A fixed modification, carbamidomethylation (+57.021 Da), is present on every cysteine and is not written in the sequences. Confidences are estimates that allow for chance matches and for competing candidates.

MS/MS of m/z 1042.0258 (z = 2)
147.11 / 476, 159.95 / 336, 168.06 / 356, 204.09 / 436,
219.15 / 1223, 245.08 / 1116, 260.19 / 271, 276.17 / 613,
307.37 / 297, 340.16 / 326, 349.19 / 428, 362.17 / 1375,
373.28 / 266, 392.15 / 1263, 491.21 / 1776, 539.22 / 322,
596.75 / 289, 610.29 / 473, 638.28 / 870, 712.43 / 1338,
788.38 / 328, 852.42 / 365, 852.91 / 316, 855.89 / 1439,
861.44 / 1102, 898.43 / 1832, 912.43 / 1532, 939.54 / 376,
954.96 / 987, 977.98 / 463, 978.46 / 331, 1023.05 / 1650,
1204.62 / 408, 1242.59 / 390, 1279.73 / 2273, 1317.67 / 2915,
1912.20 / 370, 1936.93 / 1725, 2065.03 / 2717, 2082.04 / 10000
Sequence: VFDEFKPLVEEPQNLIK + a calcium ion in place of two protons (+37.947 Da) (site open)
How sure: probable
Precursor neutral mass: 2082.037 Da
Ions assigned:
147.11	y1
219.15	a2
260.19	y2
340.16	PQN internal
362.17	b3
373.28	y3
392.15	FDE internal
491.21	b4
638.28	b5
712.43	y6
852.42	y14-H2O++
855.89	b14++
861.44	y14++
912.43	b15++
1204.62	b10
1317.67	y11
1936.93	b16

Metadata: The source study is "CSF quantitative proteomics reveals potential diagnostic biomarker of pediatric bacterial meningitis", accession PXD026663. The biological source of the sample is Homo sapiens. Sample conditions: material: cerebrospinal fluid. Digestion enzyme: trypsin. Note that the instrument was Q Exactive. Processing: isotope clusters collapsed and converted to charge 1; other peaks left as measured.